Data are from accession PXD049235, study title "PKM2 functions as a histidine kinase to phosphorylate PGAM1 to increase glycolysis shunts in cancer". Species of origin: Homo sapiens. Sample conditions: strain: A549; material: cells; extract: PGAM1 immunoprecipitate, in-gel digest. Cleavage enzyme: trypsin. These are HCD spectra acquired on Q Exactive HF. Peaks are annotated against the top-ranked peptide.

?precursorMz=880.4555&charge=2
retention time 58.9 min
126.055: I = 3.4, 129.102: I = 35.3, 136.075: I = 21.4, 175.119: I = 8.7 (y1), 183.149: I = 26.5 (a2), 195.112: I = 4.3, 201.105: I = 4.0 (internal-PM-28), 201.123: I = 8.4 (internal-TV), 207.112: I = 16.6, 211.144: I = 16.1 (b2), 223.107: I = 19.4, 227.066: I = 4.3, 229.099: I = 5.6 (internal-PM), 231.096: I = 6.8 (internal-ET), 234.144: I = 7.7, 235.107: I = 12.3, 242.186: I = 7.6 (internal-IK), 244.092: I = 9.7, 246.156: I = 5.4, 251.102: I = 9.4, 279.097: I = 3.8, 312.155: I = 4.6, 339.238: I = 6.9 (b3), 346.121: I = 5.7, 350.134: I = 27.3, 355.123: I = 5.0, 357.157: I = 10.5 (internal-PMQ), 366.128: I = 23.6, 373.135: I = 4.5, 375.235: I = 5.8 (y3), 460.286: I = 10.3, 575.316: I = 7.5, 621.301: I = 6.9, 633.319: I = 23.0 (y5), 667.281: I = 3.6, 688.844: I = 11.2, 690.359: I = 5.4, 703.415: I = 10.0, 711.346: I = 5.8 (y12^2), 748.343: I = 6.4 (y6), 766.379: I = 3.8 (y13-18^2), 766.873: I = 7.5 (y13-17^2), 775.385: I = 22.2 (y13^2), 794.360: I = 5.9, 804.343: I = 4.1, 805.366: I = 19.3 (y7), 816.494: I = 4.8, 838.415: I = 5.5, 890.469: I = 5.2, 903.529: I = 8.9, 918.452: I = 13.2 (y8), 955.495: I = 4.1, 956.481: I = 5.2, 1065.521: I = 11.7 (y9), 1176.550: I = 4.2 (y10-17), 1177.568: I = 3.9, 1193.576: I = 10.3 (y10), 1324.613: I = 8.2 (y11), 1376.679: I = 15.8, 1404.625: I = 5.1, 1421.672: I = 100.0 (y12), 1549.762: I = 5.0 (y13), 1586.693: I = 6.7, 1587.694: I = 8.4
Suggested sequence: PIKPMQFLGDEETVR
Confidence: confident, 99%
Modified residues: none | Precursor mass error: -0.6 ppm | Cleavages seen: 11 of 14 | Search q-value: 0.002 | From protein: Phosphoglycerate mutase 1 (PGAM1, P18669) | Protein positions: 226-240 | Protein's organism: Homo sapiens | Observed mass: 1758.896 Da